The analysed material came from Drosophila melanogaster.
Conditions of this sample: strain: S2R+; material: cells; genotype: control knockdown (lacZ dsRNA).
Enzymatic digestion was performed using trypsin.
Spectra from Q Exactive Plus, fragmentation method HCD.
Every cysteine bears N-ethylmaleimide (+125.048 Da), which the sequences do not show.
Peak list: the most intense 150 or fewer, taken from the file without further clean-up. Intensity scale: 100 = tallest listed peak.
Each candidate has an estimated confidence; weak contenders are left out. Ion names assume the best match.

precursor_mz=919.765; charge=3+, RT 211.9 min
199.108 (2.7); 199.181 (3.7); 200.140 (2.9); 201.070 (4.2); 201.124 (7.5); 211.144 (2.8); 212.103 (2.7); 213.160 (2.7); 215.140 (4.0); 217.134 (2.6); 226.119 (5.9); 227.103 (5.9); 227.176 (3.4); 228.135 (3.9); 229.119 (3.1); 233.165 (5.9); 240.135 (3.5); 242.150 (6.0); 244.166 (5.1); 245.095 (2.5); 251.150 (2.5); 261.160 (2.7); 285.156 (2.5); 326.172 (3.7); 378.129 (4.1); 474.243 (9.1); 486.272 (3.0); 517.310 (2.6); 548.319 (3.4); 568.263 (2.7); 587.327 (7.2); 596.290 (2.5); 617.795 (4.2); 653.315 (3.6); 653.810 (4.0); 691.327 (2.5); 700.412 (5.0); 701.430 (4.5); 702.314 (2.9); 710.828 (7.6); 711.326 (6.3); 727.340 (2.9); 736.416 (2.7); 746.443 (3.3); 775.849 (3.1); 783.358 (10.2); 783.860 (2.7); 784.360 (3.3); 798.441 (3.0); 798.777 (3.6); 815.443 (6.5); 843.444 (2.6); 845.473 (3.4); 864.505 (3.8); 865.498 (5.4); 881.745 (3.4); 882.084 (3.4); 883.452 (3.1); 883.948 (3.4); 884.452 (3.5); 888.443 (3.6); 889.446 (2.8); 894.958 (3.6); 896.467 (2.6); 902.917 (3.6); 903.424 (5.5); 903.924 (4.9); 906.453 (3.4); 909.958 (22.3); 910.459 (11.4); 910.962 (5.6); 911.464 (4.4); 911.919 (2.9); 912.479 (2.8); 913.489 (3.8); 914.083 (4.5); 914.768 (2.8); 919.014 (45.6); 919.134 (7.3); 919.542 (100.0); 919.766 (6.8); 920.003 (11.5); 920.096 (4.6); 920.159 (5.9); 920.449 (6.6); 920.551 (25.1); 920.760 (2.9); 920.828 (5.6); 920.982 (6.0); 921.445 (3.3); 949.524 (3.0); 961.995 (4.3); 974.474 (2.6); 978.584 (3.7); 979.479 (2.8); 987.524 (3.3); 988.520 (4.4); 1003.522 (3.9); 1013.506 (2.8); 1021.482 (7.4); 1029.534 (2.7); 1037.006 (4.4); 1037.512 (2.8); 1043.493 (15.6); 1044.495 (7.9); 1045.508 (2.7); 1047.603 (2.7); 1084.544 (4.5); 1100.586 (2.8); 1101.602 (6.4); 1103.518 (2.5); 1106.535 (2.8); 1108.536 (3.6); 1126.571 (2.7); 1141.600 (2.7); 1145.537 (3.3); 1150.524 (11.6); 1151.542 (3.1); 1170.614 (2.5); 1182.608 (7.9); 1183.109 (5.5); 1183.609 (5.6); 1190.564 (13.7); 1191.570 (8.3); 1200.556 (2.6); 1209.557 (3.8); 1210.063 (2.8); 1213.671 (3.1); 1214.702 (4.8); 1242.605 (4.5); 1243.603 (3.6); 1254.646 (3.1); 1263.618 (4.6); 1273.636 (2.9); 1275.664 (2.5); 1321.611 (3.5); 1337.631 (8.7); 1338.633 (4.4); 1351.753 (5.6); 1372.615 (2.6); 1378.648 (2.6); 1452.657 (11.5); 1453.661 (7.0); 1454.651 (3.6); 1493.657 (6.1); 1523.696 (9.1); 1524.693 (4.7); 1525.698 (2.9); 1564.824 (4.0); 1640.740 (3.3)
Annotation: [(474.243, "y4"), (587.327, "y5 +I"), (700.412, "y6 +L"), (815.443, "y7 +D"), (1043.493, "y8 +C"), (1190.564, "y9 +F"), (1337.631, "y10 +F"), (1452.657, "y11 +D"), (1523.696, "y12 +A"), (1037.006, "y17++"), (1209.557, "y20++ +ETD"), (881.745, "y22+++ +PQ"), (212.103, "b2 +NP"), (1021.482, "b9"), (568.263, "b10++ +N"), (617.795, "b11++ +V"), (653.315, "b12++ +A"), (710.828, "b13++ +D"), (1200.556, "y20-H2O++"), (702.314, "b13-NH3++"), (775.849, "b14-NH3++"), (914.083, "precursor-NH3+++"), (919.766, "precursor+++"), (285.156, "internal-ANV"), (711.326, "b13++ M+1"), (882.084, "y22+++ M+1"), (920.096, "precursor+++ M+1"), (1037.512, "y17++ M+1"), (1044.495, "y8 M+1"), (1191.570, "y9 M+1"), (1210.063, "y20++ M+1"), (1338.633, "y10 M+1"), (1453.661, "y11 M+1"), (1524.693, "y12 M+1"), (1525.698, "y12 M+2")]
Best candidate: NPQETDKHANVADFFCDLINQGR (prob. 99%)
Intensity explained: 24%
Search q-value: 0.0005
Source protein: Fiery mountain, isoform D (fmt, M9PEH8)
Neutral mass: 2756.273 Da